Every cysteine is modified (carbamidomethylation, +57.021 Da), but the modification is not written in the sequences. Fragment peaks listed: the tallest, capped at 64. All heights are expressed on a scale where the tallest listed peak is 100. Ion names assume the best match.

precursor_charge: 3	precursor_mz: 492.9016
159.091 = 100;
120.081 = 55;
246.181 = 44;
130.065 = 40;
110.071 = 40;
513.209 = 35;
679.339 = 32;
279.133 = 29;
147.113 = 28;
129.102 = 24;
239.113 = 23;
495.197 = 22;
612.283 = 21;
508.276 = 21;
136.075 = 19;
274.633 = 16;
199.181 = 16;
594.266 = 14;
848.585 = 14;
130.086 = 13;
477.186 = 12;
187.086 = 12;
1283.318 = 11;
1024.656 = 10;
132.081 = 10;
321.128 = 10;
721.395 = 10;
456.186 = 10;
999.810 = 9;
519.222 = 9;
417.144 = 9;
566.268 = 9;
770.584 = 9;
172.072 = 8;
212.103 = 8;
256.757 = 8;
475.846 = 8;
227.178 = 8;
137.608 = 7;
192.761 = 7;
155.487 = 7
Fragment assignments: 147.113 -> y1 +K | 246.181 -> y2 +V | 508.276 -> y4 +FD | 679.339 -> y6 +GN | 456.186 -> b3 +(+42.01)-EFH | 513.209 -> b4 +G | 129.102 -> y1-H2O | 130.086 -> y1-NH3 | 495.197 -> b4-H2O | 594.266 -> b5-H2O | 172.072 -> internal-GN | 110.071 -> imm(H) | 120.081 -> imm(F) | 159.091 -> imm(W)
Shortlist:
#1 (+42.01)-EFHGVWGNFDVK - probable
Modifications: acetylation on the N-terminus; Calculated mass: 1475.6834 Da; Error: -0.3 ppm; Share of listed intensity explained: 56%; Cleavages seen: 6 of 11; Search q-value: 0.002; Observed mass: 1475.683 Da

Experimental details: Sample species: Flavobacterium johnsoniae. Recorded for this sample: strain: CJ1827 (streptomycin-resistant derivative of ATCC 17061); material: cell lysate; medium: Casitone Yeast Extract (CYE); extract: anti-GFP co-immunoprecipitation after DSSO cross-linking. Digested with trypsin. The instrument used was Q Exactive Plus. The peak lists were processed by MaxQuant, which moves fragments of known charge to their 1+ m/z.